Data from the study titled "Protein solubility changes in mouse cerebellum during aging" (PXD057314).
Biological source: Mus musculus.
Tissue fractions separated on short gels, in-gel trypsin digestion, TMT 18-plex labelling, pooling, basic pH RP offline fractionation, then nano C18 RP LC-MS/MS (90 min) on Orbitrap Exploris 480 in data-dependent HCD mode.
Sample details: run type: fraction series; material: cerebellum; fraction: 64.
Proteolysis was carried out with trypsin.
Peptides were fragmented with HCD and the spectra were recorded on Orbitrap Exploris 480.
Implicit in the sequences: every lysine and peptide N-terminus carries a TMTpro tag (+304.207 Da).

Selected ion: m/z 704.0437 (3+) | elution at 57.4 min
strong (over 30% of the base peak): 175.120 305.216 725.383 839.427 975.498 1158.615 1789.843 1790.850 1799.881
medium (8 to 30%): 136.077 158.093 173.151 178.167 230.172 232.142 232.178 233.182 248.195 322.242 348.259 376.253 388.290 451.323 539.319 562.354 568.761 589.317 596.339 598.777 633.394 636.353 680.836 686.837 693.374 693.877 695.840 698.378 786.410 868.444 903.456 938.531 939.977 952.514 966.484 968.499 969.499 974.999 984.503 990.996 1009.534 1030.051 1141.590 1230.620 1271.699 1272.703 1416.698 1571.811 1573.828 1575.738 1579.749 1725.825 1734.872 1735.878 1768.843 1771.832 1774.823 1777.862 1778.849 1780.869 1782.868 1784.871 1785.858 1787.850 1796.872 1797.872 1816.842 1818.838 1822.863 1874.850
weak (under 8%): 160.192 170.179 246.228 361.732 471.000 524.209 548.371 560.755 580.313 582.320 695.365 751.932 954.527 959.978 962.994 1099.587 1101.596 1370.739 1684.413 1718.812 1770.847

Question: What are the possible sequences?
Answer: AYGENIGYSEKDR, almost certain, 99%

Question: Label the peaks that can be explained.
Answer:
m/z 136.077: imm. Y
m/z 158.093: y1-NH3
m/z 175.120: y1
m/z 305.216: whole tag
m/z 348.259: a1
m/z 361.732: y3++
m/z 376.253: b1
m/z 539.319: b2
m/z 596.339: b3
m/z 636.353: y8++
m/z 693.374: y9++
m/z 693.877: y9++ iso1
m/z 725.383: b4
m/z 786.410: y11++
m/z 839.427: b5
m/z 938.531: y5
m/z 952.514: b6
m/z 968.499: b12++
m/z 1009.534: b7
m/z 1101.596: y6
m/z 1141.590: y7-NH3
m/z 1158.615: y7
m/z 1271.699: y8
m/z 1272.703: y8 iso1
m/z 1571.811: y11
m/z 1734.872: y12
m/z 1735.878: y12 iso1